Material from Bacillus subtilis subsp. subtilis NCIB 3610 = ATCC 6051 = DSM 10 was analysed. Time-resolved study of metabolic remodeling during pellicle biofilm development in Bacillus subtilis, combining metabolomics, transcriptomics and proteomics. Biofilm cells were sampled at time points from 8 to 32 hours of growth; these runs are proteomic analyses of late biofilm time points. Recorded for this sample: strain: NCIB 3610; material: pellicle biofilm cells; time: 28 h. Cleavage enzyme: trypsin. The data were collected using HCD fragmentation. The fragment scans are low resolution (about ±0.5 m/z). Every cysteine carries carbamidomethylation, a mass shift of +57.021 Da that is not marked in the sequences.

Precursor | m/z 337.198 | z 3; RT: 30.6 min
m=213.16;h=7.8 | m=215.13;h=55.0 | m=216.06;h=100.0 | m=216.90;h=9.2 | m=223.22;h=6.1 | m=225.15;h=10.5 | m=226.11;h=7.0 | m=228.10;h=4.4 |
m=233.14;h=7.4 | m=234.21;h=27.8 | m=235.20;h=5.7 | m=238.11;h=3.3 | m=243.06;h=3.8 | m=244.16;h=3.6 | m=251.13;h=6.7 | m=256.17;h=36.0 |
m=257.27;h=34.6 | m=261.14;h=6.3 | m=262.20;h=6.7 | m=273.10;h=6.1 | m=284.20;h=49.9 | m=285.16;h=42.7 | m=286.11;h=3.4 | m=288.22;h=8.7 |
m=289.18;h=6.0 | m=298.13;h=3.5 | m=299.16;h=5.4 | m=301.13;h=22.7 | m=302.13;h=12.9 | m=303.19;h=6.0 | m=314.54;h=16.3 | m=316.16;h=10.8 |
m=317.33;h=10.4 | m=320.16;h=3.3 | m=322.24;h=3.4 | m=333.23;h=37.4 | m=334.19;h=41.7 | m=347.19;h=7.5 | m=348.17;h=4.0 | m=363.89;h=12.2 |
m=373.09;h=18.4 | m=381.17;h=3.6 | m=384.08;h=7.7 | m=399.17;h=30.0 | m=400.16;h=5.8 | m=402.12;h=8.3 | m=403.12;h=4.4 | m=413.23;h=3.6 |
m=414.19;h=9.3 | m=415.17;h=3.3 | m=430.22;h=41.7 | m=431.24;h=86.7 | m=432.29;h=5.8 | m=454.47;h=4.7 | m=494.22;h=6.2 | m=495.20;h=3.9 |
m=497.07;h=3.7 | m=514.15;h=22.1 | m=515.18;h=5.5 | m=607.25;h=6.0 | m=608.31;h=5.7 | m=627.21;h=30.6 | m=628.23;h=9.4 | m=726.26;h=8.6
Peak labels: 262.20 -> y2, 399.17 -> y3, 514.15 -> y4, 627.21 -> y5, 314.54 -> y5(2+), 726.26 -> y6, 363.89 -> y6(2+), 284.20 -> b3, 381.17 -> y3-H2O, 256.17 -> a3, 400.16 -> y3 13C, 515.18 -> y4 13C, 628.23 -> y5 13C
Hits:
#1 GLIVLDHSR | 95%
Modifications: none
Calculated mass: 1008.5716 Da
Matched intensity: 24%
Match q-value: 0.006